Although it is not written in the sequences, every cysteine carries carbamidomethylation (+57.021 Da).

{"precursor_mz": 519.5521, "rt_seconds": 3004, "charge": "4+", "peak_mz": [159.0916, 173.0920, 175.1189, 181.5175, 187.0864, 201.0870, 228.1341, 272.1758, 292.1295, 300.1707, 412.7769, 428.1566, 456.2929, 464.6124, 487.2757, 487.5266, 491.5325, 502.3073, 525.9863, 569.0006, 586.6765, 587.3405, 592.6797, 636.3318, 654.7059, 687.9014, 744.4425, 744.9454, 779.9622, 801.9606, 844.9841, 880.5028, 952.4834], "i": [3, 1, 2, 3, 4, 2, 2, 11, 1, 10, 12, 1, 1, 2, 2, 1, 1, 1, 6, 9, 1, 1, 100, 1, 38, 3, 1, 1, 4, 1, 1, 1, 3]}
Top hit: LWAEALGRQPELRVPIAR - 99%
PTMs: none | Mass error: -0.3 ppm | Bond coverage: 9 of 17 | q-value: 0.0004 | Neutral mass: 2074.179 Da | Stretches of unproven order: G7-E11, L12-V14, P15-A17
Assignments:
| m/z | ion |
|---|---|
| 175.12 | y1 |
| 456.29 | y4 |
| 412.78 | y7++ |
| 464.61 | y12+++ |
| 502.31 | y13+++ |
| 525.99 | y14+++ |
| 569.00 | y15+++ |
| 592.68 | y16+++ |
| 654.71 | y17+++ |
| 300.17 | b2 |
| 687.90 | y12-NH3++ |
| 744.44 | y13-NH3++ |
| 779.96 | y14-NH3++ |
| 272.18 | a2 |
| 173.09 | AE-CO internal |
| 201.09 | AE internal |
| 159.09 | W immonium |
| 744.95 | y13-NH3++ isotope |

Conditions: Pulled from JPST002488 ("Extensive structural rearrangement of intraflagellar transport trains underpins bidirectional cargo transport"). The sample was sourced from Chlamydomonas reinhardtii. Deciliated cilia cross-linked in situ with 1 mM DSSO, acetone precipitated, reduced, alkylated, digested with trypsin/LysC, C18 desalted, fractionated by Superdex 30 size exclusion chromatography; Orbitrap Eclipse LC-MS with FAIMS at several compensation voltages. Enzyme used for proteolysis: trypsin. Instrument of acquisition: Orbitrap Eclipse.